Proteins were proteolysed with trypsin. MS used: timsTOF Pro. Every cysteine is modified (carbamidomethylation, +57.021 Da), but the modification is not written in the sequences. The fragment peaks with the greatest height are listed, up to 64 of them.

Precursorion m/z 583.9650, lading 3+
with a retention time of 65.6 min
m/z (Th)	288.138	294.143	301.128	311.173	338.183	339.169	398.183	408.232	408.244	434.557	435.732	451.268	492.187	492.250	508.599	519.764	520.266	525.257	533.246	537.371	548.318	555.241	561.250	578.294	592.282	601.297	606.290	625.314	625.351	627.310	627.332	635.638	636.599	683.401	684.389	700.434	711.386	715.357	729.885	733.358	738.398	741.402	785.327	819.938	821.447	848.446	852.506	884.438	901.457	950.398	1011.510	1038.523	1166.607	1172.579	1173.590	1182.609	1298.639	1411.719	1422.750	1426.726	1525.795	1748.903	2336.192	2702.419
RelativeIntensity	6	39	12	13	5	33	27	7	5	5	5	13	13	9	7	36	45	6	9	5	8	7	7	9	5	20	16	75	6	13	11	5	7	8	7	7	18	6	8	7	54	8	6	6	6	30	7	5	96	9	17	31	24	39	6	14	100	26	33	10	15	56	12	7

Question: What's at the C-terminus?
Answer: Arginine (R).

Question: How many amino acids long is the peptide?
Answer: A total of 14 residues.

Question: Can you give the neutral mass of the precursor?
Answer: In daltons, 1748.873, from (m/z − 1.00728) × 3.

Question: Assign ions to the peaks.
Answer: 338.183 y2; 625.314 y5; 738.398 y6; 901.457 y7; 1038.523 y8; 519.764 y8^2; 601.297 y9^2; 1298.639 y10; 1411.719 y11; 339.169 b3; 884.438 y7-NH3; 311.173 a3; 578.294 parent-NH3^3; 288.138 int. GMV; 301.128 int. YH; 398.183 int. PYH; 561.250 int. PYHY; 520.266 y8^2 iso1

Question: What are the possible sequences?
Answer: (-17.03)-QNILPYHYLGMVYR (confidence 0.99)

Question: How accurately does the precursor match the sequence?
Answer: The computed m/z is 583.9642; the error is therefore +1.3 ppm.

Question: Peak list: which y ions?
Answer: y2, y5, y6, y7, y8, y9, y10 and y11.